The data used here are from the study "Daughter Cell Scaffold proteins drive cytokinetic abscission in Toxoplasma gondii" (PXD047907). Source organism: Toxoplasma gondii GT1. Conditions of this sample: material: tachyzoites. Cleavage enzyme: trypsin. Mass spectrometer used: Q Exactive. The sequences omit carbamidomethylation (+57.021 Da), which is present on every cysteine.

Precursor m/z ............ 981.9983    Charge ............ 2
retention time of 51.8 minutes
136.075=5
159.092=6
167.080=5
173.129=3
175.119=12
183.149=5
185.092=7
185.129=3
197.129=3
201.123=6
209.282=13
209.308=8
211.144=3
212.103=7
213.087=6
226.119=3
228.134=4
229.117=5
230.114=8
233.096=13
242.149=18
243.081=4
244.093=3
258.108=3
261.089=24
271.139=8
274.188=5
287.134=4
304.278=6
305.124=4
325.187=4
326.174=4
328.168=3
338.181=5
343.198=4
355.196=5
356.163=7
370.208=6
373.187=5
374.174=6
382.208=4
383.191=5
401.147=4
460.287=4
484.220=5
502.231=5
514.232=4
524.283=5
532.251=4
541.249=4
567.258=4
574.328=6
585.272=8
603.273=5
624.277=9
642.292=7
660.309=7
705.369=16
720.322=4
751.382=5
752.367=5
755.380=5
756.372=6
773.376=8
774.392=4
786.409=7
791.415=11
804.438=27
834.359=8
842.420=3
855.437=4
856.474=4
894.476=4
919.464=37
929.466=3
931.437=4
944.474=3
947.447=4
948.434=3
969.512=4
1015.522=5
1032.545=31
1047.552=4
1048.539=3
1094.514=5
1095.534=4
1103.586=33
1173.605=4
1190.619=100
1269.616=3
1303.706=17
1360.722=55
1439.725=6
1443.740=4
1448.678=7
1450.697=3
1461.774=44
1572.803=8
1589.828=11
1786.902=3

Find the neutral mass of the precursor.
Neutral mass: 1961.982 Da; formula: (m/z − 1.00728) × 2.

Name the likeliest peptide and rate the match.
* EMIQTGISAIDVMNSVVR (prob. 0.99)

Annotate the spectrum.
internal-IS-CO at 173.129; y(1) at 175.119; internal-AI at 185.129; internal-IS at 201.123; internal-QT-H2O at 212.103; internal-ID at 229.117; internal-QT at 230.114; a(2) at 233.096; internal-IQ at 242.149; b(2)-H2O at 243.081; b(2) at 261.089; y(2) at 274.188; internal-QTG at 287.134; internal-IQT-H2O at 325.187; internal-IQT at 343.198; b(3)-H2O at 356.163; internal-MIQ at 373.187; b(3) at 374.174; y(4) at 460.287; b(4)-H2O at 484.220; b(4) at 502.231; y(5) at 574.328; b(5)-H2O at 585.272; b(5) at 603.273; b(6)-H2O at 642.292; y(6) at 705.369; b(7)-H2O at 755.380; y(15)-H2O²⁺ at 786.409; y(7) at 804.438; y(8) at 919.464; y(9)-NH3 at 1015.522; y(9) at 1032.545; y(10) at 1103.586; y(11) at 1190.619; y(12) at 1303.706; y(13) at 1360.722; y(14) at 1461.774; y(15)-NH3 at 1572.803; y(15) at 1589.828

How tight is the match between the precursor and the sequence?
The calculated m/z comes out at 982.0030, for an error of -4.8 ppm.

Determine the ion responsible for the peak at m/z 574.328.
mz=574.328; ion=y(5); description=the last 5 residues (NSVVR), charge 1+